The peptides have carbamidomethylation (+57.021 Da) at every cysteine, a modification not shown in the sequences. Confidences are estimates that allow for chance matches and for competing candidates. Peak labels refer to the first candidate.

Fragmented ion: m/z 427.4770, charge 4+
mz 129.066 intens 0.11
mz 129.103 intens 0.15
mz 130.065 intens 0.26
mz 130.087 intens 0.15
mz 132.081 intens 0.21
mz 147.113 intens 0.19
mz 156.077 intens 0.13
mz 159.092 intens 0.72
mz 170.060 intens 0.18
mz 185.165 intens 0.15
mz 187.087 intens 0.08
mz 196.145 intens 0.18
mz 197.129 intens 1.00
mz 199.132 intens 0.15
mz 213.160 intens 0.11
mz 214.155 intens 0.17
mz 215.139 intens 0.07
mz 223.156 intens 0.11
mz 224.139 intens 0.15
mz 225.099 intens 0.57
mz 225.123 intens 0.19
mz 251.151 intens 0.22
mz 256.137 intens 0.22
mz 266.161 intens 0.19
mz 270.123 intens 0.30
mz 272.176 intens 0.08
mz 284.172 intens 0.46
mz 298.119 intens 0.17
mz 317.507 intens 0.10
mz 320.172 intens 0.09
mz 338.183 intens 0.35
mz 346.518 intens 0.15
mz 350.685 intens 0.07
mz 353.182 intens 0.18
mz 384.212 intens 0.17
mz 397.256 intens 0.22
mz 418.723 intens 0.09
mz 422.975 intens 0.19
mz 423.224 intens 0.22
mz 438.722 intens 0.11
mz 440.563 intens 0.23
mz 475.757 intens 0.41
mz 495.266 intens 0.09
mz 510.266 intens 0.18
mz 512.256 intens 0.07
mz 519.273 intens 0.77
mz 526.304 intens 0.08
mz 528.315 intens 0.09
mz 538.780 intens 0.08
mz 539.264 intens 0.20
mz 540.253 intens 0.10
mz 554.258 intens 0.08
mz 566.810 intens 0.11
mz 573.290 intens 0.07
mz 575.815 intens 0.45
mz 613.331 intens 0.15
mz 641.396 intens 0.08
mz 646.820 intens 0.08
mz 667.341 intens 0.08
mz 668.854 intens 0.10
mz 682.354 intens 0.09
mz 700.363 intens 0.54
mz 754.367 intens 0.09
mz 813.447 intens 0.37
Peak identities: y(1)-H2O+ at 129.103; y(1)-NH3+ at 130.087; y(1)+ at 147.113; imm. W at 159.092; y(3)++ at 199.132; a(2)+ at 214.155; int HI-CO at 223.156; b(2)-H2O+ at 224.139; int SH at 225.099; b(2)-NH3+ at 225.123; int HI at 251.151; y(2)-H2O+ at 266.161; y(2)+ at 284.172; y(8)+++ at 317.507; int LSH-H2O at 320.172; int LSH at 338.183; y(9)+++ at 346.518; y(6)++ at 350.685; b(3)-H2O+ at 353.182; y(10)+++ at 384.212; y(3)+ at 397.256; precursor-H2O++++ at 422.975; precursor-NH3++++ at 423.224; b(7)-H2O++ at 438.722; y(8)++ at 475.757; b(8)-H2O++ at 495.266; y(9)-H2O++ at 510.266; y(9)++ at 519.273; y(4)+ at 526.304; b(9)-H2O++ at 538.780; b(4)-H2O+ at 539.264; y(10)-H2O++ at 566.810; y(10)++ at 575.815; y(5)+ at 613.331; b(11)-H2O++ at 646.820; y(11)++ at 668.854; y(6)-H2O+ at 682.354; y(6)+ at 700.363; y(7)+ at 813.447
Best candidate: QLEWLSHISSEIHK
Estimated confidence: 0.99
Other candidates: -
PTMs: none
Theoretical neutral mass: 1705.8788 Da
Error: +0.1 ppm
Share of listed intensity explained: 68%
Bonds covered: 11 of 13
From protein: Glutathione transferase GstA (gstA, A0A6L9JLU7)
Position in protein: 94-107
Precursor neutral mass: 1705.879 Da
Residues the ladder does not order: Q1-E3

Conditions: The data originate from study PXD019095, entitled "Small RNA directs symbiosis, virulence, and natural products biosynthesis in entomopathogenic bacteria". Sample organism: Photorhabdus laumondii. Proteolytic enzyme: trypsin. Acquisition was done on Q Exactive.